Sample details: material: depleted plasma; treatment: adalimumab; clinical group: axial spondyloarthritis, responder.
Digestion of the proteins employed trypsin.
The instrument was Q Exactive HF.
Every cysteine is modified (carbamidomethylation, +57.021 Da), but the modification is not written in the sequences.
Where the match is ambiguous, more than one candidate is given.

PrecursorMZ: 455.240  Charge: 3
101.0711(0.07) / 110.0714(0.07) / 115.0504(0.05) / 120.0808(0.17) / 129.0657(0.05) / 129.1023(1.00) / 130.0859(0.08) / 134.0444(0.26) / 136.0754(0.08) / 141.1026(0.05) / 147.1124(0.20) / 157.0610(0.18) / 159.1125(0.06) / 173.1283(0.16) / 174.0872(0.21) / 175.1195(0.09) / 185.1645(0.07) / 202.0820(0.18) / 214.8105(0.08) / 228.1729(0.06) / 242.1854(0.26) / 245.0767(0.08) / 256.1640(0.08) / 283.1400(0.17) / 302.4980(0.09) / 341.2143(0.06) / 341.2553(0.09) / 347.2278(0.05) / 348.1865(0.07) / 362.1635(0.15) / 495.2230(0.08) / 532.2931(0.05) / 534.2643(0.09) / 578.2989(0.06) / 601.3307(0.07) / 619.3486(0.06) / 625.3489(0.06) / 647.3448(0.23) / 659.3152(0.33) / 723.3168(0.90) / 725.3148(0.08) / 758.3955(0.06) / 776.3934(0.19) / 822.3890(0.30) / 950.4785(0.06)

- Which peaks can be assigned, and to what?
  129.1023 -> y1-H2O, 130.0859 -> y1-NH3, 147.1124 -> y1, 174.0872 -> a2, 202.0820 -> b2, 283.1400 -> b3-H2O, 341.2553 -> internal VIK, 348.1865 -> y3, 362.1635 -> y6^2+, 495.2230 -> y4, 532.2931 -> y9^2+, 659.3152 -> y6-CH4SO, 723.3168 -> y6, 822.3890 -> y7, 950.4785 -> y8

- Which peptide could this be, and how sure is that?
  #1 NSVIKVPMM[Oxidation]NSK (probable, 90%)
#2 NSVIKVPM[Oxidation]MNSK (unlikely, 5%)